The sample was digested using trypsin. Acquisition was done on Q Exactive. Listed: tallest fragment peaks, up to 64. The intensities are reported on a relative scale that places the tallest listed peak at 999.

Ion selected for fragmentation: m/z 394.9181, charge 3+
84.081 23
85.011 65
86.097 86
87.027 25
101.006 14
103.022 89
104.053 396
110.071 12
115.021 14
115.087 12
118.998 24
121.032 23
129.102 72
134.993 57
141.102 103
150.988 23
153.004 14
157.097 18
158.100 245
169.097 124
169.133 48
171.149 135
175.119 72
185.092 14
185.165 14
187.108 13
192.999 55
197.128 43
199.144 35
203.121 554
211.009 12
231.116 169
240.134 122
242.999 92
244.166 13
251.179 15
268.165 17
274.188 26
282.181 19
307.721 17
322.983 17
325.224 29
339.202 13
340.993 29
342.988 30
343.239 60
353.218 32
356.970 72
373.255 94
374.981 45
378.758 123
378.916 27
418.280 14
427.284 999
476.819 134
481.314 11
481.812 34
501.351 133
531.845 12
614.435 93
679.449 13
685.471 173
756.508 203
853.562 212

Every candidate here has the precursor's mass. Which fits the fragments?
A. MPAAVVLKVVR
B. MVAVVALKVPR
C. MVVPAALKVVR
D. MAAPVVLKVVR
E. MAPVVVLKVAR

C. Matched b and y fragment ions: 7 for A, 3 for B, 15 for C, 7 for D and 3 for E.

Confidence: very high, 99%
Ion assignments: 427.284 y8 2+ | 203.121 a2 | 104.053 immonium M | 853.562 y8 | 756.508 y7 | 685.471 y6 | 231.116 b2 | 171.149 int VV-CO | 476.819 y9 2+ | 501.351 y4 | 169.097 int PA | 378.758 y7 2+ | 240.134 int PAA | 141.102 int PA-CO | 373.255 y3 | 614.435 y5 | 86.097 immonium L/I | 175.119 y1 | 343.239 y6 2+ | 169.133 int VP-CO | 197.128 int VP | 199.144 int VV | 353.218 int PAAL | 274.188 y2 | 84.081 immonium K-NH3 | 307.721 y5 2+ | 268.165 int VPA | 251.179 y4 2+ | 339.202 int VPAA | 481.314 int PAALK